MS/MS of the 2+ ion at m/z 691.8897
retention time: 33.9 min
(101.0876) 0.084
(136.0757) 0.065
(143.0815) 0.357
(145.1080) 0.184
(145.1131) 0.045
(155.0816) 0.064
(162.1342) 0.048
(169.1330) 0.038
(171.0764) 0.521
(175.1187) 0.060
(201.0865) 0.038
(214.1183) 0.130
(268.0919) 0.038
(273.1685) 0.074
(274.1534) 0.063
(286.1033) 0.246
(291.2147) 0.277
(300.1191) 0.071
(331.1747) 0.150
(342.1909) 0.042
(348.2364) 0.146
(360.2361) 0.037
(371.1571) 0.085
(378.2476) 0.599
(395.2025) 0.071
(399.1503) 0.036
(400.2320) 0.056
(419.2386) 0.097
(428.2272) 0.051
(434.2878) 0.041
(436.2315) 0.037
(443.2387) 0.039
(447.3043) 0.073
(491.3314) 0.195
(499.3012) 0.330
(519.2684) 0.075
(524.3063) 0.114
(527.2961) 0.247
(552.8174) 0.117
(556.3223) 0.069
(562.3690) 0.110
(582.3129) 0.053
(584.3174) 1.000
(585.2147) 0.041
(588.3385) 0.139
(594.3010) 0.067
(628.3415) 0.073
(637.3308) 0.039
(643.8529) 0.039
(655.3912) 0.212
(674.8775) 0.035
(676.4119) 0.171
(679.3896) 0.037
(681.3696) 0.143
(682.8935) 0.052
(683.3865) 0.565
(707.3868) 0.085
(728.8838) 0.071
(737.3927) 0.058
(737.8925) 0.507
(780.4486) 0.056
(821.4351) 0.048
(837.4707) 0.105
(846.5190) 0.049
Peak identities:
| m/z | ion |
|---|---|
| 291.21 | y1 |
| 378.25 | y2 |
| 491.33 | y3 |
| 562.37 | y4 |
| 676.41 | y5 |
| 846.52 | y7 |
| 273.17 | b1 |
| 436.23 | b2 |
| 594.30 | b4 |
| 707.39 | b5 |
| 821.44 | b6 |
| 360.24 | y2-H2O |
| 519.27 | b3-H2O |
| 679.39 | a5 |
| 682.89 | p-H2O++ |
| 683.39 | p-NH3++ |
| 136.08 | imm(Y) |
| 145.11 | tag ion |
Best match: (itraq4)-QYTGINAISK(itraq4) (confidence 0.90)
Mass error: -11.6 ppm
Cleavages seen: 9 of 9
Species: Homo sapiens

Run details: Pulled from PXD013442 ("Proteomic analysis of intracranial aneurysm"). Organism of origin: Homo sapiens. Recorded for this sample: material: brain vessel tissue; groups in itraq mix: control and three intracranial aneurysm subgroups (pooled). The proteins underwent trypsin digestion. Instrument: LTQ Orbitrap (fragmentation by HCD).